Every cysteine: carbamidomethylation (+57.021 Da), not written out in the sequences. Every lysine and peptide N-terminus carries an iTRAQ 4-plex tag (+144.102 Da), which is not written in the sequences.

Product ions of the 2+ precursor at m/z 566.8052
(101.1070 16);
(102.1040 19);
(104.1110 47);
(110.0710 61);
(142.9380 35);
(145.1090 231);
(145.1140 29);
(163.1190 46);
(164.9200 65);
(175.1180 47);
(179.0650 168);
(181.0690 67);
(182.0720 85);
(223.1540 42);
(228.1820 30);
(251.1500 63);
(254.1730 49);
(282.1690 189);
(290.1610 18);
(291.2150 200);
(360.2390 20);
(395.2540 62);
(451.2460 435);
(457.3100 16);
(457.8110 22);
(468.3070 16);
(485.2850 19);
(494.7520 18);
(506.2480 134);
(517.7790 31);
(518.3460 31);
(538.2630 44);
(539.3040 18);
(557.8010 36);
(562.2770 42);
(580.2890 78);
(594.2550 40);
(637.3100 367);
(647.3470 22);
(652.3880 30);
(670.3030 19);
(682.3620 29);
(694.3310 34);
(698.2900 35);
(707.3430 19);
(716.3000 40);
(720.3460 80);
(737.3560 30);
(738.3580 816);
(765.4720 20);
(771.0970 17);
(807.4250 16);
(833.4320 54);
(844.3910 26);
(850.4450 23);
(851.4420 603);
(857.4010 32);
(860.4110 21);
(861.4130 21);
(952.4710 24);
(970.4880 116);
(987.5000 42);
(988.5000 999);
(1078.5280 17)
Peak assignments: 291.2150 -> y1+ +K, 451.2460 -> y2+ +C, 580.2890 -> y3+ +E, 637.3100 -> y4+ +G, 738.3580 -> y5+ +T, 851.4420 -> y6+ +L, 282.1690 -> b1+ +H, 395.2540 -> b2+ +L, 682.3620 -> b5+ +TGE, 562.2770 -> y3-H2O+, 720.3460 -> y5-H2O+, 833.4320 -> y6-H2O+, 254.1730 -> a1+, 468.3070 -> a3+, 557.8010 -> prec-H2O++, 110.0710 -> Imm-H, 145.1090 -> tag ion
Candidate: HLTGECK, 99%
Modifications: only the fixed ones; Chemical formula: C42[13C]6H81N13[15N]2O14S; Calculated mass: 1131.5950 Da; Matched intensity: 55%; Cleavages seen: 6 of 6; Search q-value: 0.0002

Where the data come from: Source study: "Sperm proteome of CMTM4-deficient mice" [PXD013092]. Derived from Mus musculus. Sample details: material: sperm; itraq mix: Cmtm4 knockout and wild type. Peptides were produced with trypsin as the protease. Tandem mass spectra were obtained on Q Exactive.